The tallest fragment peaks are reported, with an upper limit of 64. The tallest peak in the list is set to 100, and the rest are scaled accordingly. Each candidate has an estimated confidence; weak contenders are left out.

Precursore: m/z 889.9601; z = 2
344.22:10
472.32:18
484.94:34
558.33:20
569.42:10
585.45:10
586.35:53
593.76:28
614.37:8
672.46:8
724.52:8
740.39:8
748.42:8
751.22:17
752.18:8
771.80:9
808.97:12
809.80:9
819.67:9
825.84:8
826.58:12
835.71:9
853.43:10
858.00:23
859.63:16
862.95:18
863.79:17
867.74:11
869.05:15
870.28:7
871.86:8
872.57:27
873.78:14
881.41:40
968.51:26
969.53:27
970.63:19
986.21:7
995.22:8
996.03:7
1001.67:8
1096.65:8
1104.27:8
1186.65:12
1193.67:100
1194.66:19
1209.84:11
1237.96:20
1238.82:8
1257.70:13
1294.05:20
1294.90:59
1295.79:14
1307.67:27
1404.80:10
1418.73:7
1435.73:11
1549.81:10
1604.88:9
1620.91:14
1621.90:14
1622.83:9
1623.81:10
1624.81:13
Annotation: {"1096.65": "y_10", "1193.67": "y_11 +P", "1307.67": "y_12 +N", "1435.73": "y_13 +Q", "344.22": "b_1 +(tmt)-N", "472.32": "b_2 +Q", "586.35": "b_3 +N", "740.39": "b_5 +PG", "1001.67": "b_7 +FN", "1186.65": "b_9 +NA", "1257.70": "b_10 +A", "1404.80": "b_11 +F", "1604.88": "b_13 +IS", "1418.73": "y_13-17", "569.42": "b_3-17", "558.33": "a_3", "881.41": "prec-18^2", "1194.66": "y_11 M+1"}
Proposed sequence: (tmt)-NQNPGFNNAAFISR (confidence 0.99)
PTMs: a TMT 6/10/11-plex tag on the N-terminus; Chemical formula: C75[13C]4H120N23[15N]O23; Precursor mass error: -0.4 ppm; Intensity explained: 36%; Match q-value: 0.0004; Protein: GDP-Man:Man(3)GlcNAc(2)-PP-Dol alpha-1,2-mannosyltransferase (Alg11, Q3TZM9); Species: Mus musculus

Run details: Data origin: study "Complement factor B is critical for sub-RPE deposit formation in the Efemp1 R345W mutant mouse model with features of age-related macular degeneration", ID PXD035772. Species: Mus musculus. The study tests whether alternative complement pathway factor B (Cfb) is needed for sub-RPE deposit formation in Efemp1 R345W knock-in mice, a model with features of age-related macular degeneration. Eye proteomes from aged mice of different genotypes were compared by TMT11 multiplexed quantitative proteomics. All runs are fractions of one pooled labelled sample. The proteins were cleaved with trypsin. Acquisition: CID on Orbitrap Fusion Lumos. Fragment masses are of low resolution, good to about 0.5 m/z.